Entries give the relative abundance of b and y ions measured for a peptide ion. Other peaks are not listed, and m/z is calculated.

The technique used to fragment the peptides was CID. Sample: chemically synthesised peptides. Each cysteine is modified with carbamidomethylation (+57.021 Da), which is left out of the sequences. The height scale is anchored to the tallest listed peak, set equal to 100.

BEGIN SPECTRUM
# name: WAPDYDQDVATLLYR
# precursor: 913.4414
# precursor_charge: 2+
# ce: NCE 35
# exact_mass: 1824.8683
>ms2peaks
338.182, 2 [y2]
451.266, 4 [y3]
564.350, 3 [y4]
665.398, 3 [y5]
736.435, 6 [y6]
748.294, 1 [b6]
784.883, 100 [y13^2]
820.402, 5 [y14^2]
835.504, 4 [y7]
876.352, 1 [b7]
950.531, 4 [y8]
1078.589, 6 [y9]
1090.448, 2 [b9]
1161.485, 2 [b10]
1193.616, 5 [y10]
1356.679, 2 [y11]
1375.616, 2 [b12]
1471.706, 2 [y12]
1568.759, 4 [y13]
END SPECTRUM

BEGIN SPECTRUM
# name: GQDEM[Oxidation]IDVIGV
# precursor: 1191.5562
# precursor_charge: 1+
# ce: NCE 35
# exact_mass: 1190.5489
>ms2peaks
577.192, 2 [b5]
690.276, 4 [b6]
762.407, 2 [y7]
805.303, 7 [b7]
904.372, 49 [b8]
1017.456, 100 [b9]
1074.477, 14 [b10]
END SPECTRUM

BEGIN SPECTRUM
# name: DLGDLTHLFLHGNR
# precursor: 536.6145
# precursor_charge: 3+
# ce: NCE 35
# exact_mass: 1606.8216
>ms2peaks
229.118, 4 [b2]
242.125, 1 [y4^2]
346.183, 2 [y3]
401.167, 1 [b4]
428.743, 1 [y7^2]
483.242, 3 [y4]
497.272, 5 [y8^2]
547.796, 7 [y9^2]
596.326, 2 [y5]
604.338, 7 [y10^2]
631.830, 2 [b11^2]
661.852, 7 [y11^2]
690.363, 100 [y12^2]
743.395, 2 [y6]
752.357, 2 [b7]
END SPECTRUM